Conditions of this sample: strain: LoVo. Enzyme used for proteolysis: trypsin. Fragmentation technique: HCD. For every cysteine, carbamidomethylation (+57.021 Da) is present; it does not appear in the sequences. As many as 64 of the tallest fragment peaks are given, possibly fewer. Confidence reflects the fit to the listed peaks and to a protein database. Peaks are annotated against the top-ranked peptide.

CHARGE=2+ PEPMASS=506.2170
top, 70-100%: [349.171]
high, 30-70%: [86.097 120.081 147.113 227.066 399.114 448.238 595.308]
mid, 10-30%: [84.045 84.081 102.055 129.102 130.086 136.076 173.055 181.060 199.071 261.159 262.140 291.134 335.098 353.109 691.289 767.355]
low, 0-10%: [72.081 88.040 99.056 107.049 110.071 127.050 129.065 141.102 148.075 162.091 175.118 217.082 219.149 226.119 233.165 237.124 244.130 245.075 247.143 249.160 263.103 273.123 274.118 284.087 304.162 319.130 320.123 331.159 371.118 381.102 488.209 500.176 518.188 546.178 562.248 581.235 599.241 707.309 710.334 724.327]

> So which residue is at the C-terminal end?
Lysine (K).

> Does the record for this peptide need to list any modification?
None to report.

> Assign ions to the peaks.
72.08	immonium V
84.05	immonium E-18
84.08	immonium K-17
88.04	immonium D
102.06	a1
120.08	immonium F
129.10	y1-18
130.09	y1-17
147.11	y1
173.06	DG internal
217.08	a2
219.15	FV-28 internal
227.07	b2-18
244.13	y2-18
245.08	b2
247.14	FV internal
262.14	y2
263.10	DF internal
284.09	b3-18
320.12	GDF internal
331.16	y3-18
349.17	y3
399.11	b4-18
448.24	y4
546.18	b5-18
595.31	y5
710.33	y6
767.36	y7

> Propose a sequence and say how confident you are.
  EDGDFVSDK [very strong]

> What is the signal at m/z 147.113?
m/z: 147.113 | Ion: y1 | Description: the last residue (K), charge 1+

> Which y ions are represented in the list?
y1, y2, y3, y4, y5, y6 and y7.

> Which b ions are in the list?
b2.